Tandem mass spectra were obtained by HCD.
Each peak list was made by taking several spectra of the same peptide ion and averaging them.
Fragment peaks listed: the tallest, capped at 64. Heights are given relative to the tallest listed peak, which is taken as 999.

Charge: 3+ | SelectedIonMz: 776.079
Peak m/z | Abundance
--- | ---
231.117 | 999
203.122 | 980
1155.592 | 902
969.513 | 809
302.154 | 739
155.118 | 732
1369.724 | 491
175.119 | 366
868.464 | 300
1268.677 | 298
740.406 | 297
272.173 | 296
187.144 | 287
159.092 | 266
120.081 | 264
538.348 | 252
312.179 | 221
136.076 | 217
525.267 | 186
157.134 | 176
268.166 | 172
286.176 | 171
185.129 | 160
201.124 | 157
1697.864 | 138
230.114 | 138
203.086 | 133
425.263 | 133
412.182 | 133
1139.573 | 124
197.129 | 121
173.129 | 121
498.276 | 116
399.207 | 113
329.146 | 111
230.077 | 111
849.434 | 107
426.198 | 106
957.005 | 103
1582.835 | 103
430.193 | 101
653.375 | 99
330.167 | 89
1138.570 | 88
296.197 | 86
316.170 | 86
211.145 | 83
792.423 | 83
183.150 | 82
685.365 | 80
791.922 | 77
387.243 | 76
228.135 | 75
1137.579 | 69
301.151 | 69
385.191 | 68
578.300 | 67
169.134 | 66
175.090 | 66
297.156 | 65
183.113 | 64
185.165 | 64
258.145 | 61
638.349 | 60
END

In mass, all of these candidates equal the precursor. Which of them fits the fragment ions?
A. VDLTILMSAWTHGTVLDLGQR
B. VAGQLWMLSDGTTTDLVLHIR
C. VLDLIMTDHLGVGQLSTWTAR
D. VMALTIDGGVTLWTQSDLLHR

Option D. The matched b and y ions number 1 for A, 4 for B, 1 for C and 19 for D.

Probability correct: 99%
Interpreted peaks:
175.119,y1
312.179,y2
425.263,y3
538.348,y4
653.375,y5
740.406,y6
868.464,y7
969.513,y8
1155.592,y9
578.300,y9++
1268.677,y10
1369.724,y11
685.365,y11++
1582.835,y14
791.922,y14++
1697.864,y15
849.434,y15++
231.117,b2
302.154,b3
1137.579,y9-H2O
1138.570,y9-NH3
498.276,b5-H2O
203.122,a2
157.134,int AL-CO
173.129,int VT-CO
175.090,int MA-CO
183.113,int VT-H2O
185.129,int AL
201.124,int VT
203.086,int MA
230.077,int DGG
230.114,int TQ
258.145,int GVT
268.166,int ALT-H2O
286.176,int ALT
316.170,int MAL
329.146,int DGGV
330.167,int TID
159.092,imm(W)
792.423,y14++ isotope
1139.573,y9-NH3 isotope